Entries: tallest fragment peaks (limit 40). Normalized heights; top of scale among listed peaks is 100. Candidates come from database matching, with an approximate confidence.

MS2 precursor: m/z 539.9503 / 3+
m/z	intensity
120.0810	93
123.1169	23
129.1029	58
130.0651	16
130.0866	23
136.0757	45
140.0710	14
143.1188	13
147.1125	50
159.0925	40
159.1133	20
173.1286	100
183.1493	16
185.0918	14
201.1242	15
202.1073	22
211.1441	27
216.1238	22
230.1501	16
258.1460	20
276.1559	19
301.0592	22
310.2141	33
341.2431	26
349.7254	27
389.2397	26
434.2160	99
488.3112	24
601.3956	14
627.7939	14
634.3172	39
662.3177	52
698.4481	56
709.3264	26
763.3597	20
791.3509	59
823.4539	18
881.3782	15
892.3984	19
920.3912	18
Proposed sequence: [+57.0215]-RYGPMEEPLVIEK 70%; something else 30%
Peak labels:
- 147.1125: y1
- 276.1559: y2
- 389.2397: y3
- 488.3112: y4
- 601.3956: y5
- 698.4481: y6
- 349.7254: y6 2+
- 434.2160: b3
- 662.3177: b5
- 791.3509: b6
- 920.3912: b7
- 129.1029: y1-H2O
- 130.0866: y1-NH3
- 258.1460: y2-H2O
- 634.3172: a5
- 763.3597: a6
- 892.3984: a7
- 183.1493: internal PL-CO
- 211.1441: internal PL
- 310.2141: internal PLV
- 136.0757: imm(Y)

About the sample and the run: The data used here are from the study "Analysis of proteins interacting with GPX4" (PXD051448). The analysed material came from Homo sapiens. Sample conditions: strain: A375; material: cell lysate; genotype: overexpression of Flag-GPX4; extract: anti-Flag immunoprecipitation. Proteins were cut into peptides with trypsin. Mass spectrometer: LTQ Orbitrap. Fragmentation method: HCD.